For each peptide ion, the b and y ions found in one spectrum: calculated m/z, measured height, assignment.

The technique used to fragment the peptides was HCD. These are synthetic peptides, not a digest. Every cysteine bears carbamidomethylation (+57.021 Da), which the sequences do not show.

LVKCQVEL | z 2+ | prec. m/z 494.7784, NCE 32
132.102 | 66 "y1"; 213.160 | 36 "b2"; 261.145 | 10 "y2"; 364.710 | 5 "b6++"; 488.271 | 27 "y4"; 501.285 | 15 "b4"; 629.344 | 55 "b5"; 648.302 | 5 "y5"; 728.412 | 40 "b6"; 776.397 | 100 "y6";
857.455 | 14 "b7"; 875.466 | 22 "y7"

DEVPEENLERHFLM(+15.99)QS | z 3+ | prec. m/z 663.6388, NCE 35
106.050 | 3 "y1"; 234.108 | 5 "y2"; 245.077 | 100 "b2"; 344.145 | 5 "b3"; 381.144 | 7 "y3"; 494.228 | 2 "y4"; 710.338 | 2 "y11++"; 774.859 | 2 "y12++"; 778.355 | 1 "y6"; 823.386 | 20 "y13++";
872.920 | 2 "y14++"; 934.456 | 1 "y7"

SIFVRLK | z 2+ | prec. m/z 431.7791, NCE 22
147.113 | 3 "y1"; 201.123 | 28 "b2"; 331.721 | 31 "y5++"; 348.192 | 4 "b3"; 388.263 | 4 "y6++"; 416.298 | 4 "y3"; 515.366 | 14 "y4"; 603.361 | 1 "b5"; 662.435 | 100 "y5"; 716.445 | 4 "b6"

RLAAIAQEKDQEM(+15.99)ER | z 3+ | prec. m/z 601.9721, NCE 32
175.119 | 19 "y1"; 263.179 | 3 "b5++"; 270.192 | 2 "b2"; 298.698 | 20 "b6++"; 304.162 | 7 "y2"; 341.230 | 3 "b3"; 362.727 | 3 "b7++"; 412.267 | 36 "b4"; 427.248 | 3 "b8++"; 451.197 | 11 "y3";
476.214 | 29 "y7++"; 525.351 | 100 "b5"; 540.735 | 10 "y8++"; 548.809 | 44 "b10++"; 580.240 | 18 "y4"; 596.388 | 79 "b6"; 604.764 | 4 "y9++"; 612.838 | 8 "b11++"; 640.283 | 9 "y10++"; 677.360 | 8 "b12++";
696.825 | 2 "y11++"; 708.298 | 34 "y5"; 724.446 | 64 "b7"; 750.877 | 2 "b13++"; 767.862 | 3 "y13++"; 815.399 | 4 "b14++"; 823.325 | 76 "y6"; 853.489 | 66 "b8"; 951.420 | 25 "y7"; 981.584 | 5 "b9";
1080.463 | 16 "y8"; 1096.611 | 2 "b10"; 1208.521 | 3 "y9"; 1279.558 | 2 "y10"

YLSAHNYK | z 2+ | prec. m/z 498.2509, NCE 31
147.113 | 10 "y1"; 277.155 | 15 "b2"; 281.143 | 3 "y4++"; 310.176 | 4 "y2"; 316.661 | 2 "y5++"; 360.177 | 10 "y6++"; 364.187 | 3 "b3"; 416.719 | 11 "y7++"; 424.219 | 15 "y3"; 561.278 | 19 "y4";
632.315 | 12 "y5"; 686.326 | 4 "b6"; 719.347 | 100 "y6"; 832.431 | 20 "y7"

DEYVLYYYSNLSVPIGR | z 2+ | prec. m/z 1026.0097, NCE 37
175.119 | 13 "y1"; 232.140 | 13 "y2"; 245.077 | 75 "b2"; 345.224 | 5 "y3"; 408.140 | 65 "b3"; 442.277 | 100 "y4"; 507.209 | 31 "b4"; 541.346 | 13 "y5"; 620.293 | 8 "b5"; 628.378 | 16 "y6";
741.462 | 11 "y7"; 855.505 | 7 "y8"; 942.537 | 26 "y9"; 1105.600 | 30 "y10"; 1268.663 | 45 "y11"; 1431.727 | 46 "y12"; 1544.811 | 28 "y13"

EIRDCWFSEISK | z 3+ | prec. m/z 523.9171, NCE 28
147.113 | 4 "y1"; 234.145 | 18 "y2"; 282.155 | 3 "y5++"; 347.229 | 12 "y3"; 355.690 | 10 "y6++"; 430.690 | 3 "b6++"; 476.271 | 10 "y4"; 514.262 | 4 "b4"; 563.304 | 100 "y5"; 664.309 | 13 "y10++";
674.293 | 19 "b5"; 710.372 | 69 "y6"; 720.851 | 3 "y11++"; 860.372 | 25 "b6"; 896.451 | 5 "y7"; 1007.440 | 2 "b7"

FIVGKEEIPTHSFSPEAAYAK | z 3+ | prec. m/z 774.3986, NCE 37
147.113 | 49 "y1"; 218.150 | 50 "y2"; 261.160 | 100 "b2"; 381.213 | 33 "y3"; 452.250 | 20 "y4"; 523.287 | 17 "y5"; 604.291 | 12 "y11++"; 652.330 | 6 "y6"; 674.387 | 9 "b6"; 703.341 | 19 "y13++";
749.383 | 48 "y7"; 786.906 | 8 "b14++"; 803.430 | 12 "b7"; 836.415 | 37 "y8"; 916.514 | 13 "b8"; 935.473 | 6 "b17++"; 983.483 | 23 "y9"; 1070.515 | 28 "y10"; 1207.574 | 7 "y11"; 1308.622 | 7 "y12";
1405.675 | 29 "y13"

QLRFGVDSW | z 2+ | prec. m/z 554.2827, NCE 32
205.097 | 81 "y1"; 242.150 | 2 "b2"; 292.129 | 49 "y2"; 398.251 | 9 "b3"; 407.156 | 3 "y3"; 408.722 | 3 "b7++"; 452.238 | 6 "b8++"; 506.225 | 1 "y4"; 602.341 | 6 "b5"; 701.409 | 25 "b6";
816.436 | 100 "b7"; 866.416 | 14 "y7"; 903.468 | 42 "b8"; 979.500 | 4 "y8"

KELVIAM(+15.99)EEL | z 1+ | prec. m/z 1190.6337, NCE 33
132.102 | 4 "y1"; 258.145 | 56 "b2"; 371.229 | 55 "b3"; 390.187 | 5 "y3"; 470.297 | 99 "b4"; 537.222 | 12 "y4"; 583.381 | 100 "b5"; 608.260 | 8 "y5"; 654.419 | 71 "b6"; 721.344 | 11 "y6";
801.454 | 17 "b7"; 930.496 | 22 "b8"; 1059.539 | 21 "b9"

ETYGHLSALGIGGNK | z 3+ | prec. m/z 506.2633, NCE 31
147.113 | 8 "y1"; 231.098 | 1 "b2"; 244.645 | 6 "y5++"; 261.156 | 8 "y2"; 318.177 | 8 "y3"; 329.698 | 4 "y7++"; 375.199 | 88 "y4"; 488.283 | 18 "y5"; 533.804 | 7 "y11++"; 545.304 | 100 "y6";
562.315 | 5 "y12++"; 588.241 | 1 "b5"; 643.846 | 15 "y13++"; 658.388 | 16 "y7"; 694.370 | 6 "y14++"; 729.425 | 8 "y8"; 816.457 | 12 "y9"; 859.394 | 7 "b8"; 929.541 | 8 "y10"; 1029.500 | 4 "b10"